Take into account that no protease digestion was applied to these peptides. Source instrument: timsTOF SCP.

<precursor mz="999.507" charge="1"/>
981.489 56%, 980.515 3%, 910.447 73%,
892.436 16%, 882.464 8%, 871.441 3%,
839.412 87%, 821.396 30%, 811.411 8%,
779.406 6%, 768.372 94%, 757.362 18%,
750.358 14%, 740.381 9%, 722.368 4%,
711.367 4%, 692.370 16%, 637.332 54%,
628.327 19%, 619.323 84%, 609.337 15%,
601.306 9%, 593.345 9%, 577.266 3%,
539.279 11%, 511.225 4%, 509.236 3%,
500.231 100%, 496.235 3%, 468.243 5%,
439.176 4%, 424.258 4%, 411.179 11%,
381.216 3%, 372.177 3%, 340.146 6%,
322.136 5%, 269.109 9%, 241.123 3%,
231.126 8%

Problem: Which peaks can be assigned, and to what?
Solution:
- 500.231: y5
- 768.372: b6
- 839.412: b7
- 619.323: b5-H2O
- 910.447: b8
- 981.489: prec-H2O
- 637.332: b5
- 821.396: b7-H2O
- 628.327: y6
- 757.362: y7
- 892.436: b8-H2O
- 609.337: a5
- 750.358: b6-H2O
- 411.179: int HMAA
- 269.109: int HM
- 740.381: a6
- 882.464: a8
- 811.411: a7
- 340.146: int HMA
- 468.243: int KHMA
- 372.177: b3

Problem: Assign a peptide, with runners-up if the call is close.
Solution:
1. ELEKHMAAA - secure

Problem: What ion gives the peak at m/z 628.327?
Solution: What appears at m/z 628.327 is y6, namely the last 6 residues (KHMAAA), charge 1+.

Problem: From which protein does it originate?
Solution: Ribosome-binding protein 1 (RRBP1, Q9P2E9), residues 1204 to 1212.